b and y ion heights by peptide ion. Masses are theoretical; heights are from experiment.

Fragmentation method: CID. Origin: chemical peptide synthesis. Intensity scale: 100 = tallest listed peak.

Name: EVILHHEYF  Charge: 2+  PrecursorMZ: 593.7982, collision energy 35
m/z = 229.118, ab = 7, assignment = b2+ | m/z = 296.676, ab = 3, assignment = b5++ | m/z = 298.129, ab = 9, assignment = y4++
m/z = 329.150, ab = 18, assignment = y2+ | m/z = 342.202, ab = 9, assignment = b3+ | m/z = 365.206, ab = 6, assignment = b6++
m/z = 366.659, ab = 3, assignment = y5++ | m/z = 423.201, ab = 3, assignment = y6++ | m/z = 429.727, ab = 16, assignment = b7++
m/z = 455.286, ab = 5, assignment = b4+ | m/z = 458.192, ab = 3, assignment = y3+ | m/z = 479.743, ab = 15, assignment = y7++
m/z = 511.259, ab = 100, assignment = b8++ | m/z = 529.277, ab = 7, assignment = y8++ | m/z = 729.404, ab = 10, assignment = b6+
m/z = 732.310, ab = 17, assignment = y5+ | m/z = 845.394, ab = 43, assignment = y6+ | m/z = 858.447, ab = 20, assignment = b7+
m/z = 958.478, ab = 16, assignment = y7+ | m/z = 1021.510, ab = 7, assignment = b8+

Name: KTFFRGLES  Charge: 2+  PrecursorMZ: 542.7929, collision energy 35
m/z = 230.150, ab = 4, assignment = b2+ | m/z = 425.750, ab = 10, assignment = b7++ | m/z = 428.222, ab = 4, assignment = y7++
m/z = 478.745, ab = 2, assignment = y8++ | m/z = 490.272, ab = 74, assignment = b8++ | m/z = 524.287, ab = 8, assignment = b4+
m/z = 561.299, ab = 6, assignment = y5+ | m/z = 680.388, ab = 6, assignment = b5+ | m/z = 708.367, ab = 14, assignment = y6+
m/z = 850.493, ab = 6, assignment = b7+ | m/z = 855.436, ab = 60, assignment = y7+ | m/z = 956.484, ab = 100, assignment = y8+

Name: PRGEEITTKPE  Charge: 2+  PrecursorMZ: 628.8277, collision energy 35
m/z = 245.113, ab = 38, assignment = y2+ | m/z = 254.161, ab = 2, assignment = b2+ | m/z = 311.183, ab = 2, assignment = b3+
m/z = 373.208, ab = 4, assignment = y3+ | m/z = 440.225, ab = 4, assignment = b4+ | m/z = 474.256, ab = 2, assignment = y4+
m/z = 502.251, ab = 3, assignment = y9++ | m/z = 506.775, ab = 12, assignment = b9++ | m/z = 555.301, ab = 52, assignment = b10++
m/z = 569.268, ab = 8, assignment = b5+ | m/z = 575.304, ab = 10, assignment = y5+ | m/z = 580.301, ab = 5, assignment = y10++
m/z = 682.352, ab = 10, assignment = b6+ | m/z = 688.388, ab = 3, assignment = y6+ | m/z = 783.400, ab = 6, assignment = b7+
m/z = 817.430, ab = 2, assignment = y7+ | m/z = 884.447, ab = 18, assignment = b8+ | m/z = 1003.494, ab = 2, assignment = y9+
m/z = 1012.542, ab = 100, assignment = b9+ | m/z = 1109.595, ab = 4, assignment = b10+